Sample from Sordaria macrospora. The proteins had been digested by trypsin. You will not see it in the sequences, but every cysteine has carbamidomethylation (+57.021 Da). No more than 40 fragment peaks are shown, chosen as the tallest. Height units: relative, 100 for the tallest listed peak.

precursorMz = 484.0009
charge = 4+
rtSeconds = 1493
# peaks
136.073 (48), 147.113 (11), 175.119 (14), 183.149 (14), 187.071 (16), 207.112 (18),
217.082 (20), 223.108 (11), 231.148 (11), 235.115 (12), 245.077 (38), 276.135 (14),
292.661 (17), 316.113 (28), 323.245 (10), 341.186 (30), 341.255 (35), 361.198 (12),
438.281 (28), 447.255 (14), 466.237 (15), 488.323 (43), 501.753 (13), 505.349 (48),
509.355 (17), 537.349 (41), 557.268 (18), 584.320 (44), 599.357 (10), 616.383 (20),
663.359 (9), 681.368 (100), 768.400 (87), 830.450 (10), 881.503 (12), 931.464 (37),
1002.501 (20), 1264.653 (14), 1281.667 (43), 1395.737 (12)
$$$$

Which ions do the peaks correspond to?
- 147.113: y1 +K
- 447.255: y4 +QTA
- 584.320: y5 +H
- 292.661: y5 2+
- 681.368: y6 +P
- 341.186: y6 2+
- 768.400: y7 +S
- 931.464: y8 +Y
- 466.237: y8 2+
- 1002.501: y9 +A
- 501.753: y9 2+
- 341.255: b3 +KIV
- 488.323: b4 +F
- 616.383: b5 +Q
- 663.359: y6-H2O
- 557.268: y10-H2O 2+
- 323.245: b3-H2O
- 599.357: b5-NH3
- 187.071: internal AD
- 217.082: internal DE-CO
- 245.077: internal DE
- 276.135: internal FQ
- 316.113: internal ADE

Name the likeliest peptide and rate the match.
KIVFQADEAYSPHQTAK (secure, 99%)

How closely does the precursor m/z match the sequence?
Theoretical m/z = 484.0008, thus error = +0.2 ppm.

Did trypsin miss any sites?
1, after K1.

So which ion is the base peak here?
That's y6 at m/z 681.368, in other words the last 6 residues (PHQTAK), charge 1+.

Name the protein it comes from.
Adenosine deaminase domain-containing protein (SMACR_07113, A0A8S8ZWW9), residues 388 to 404.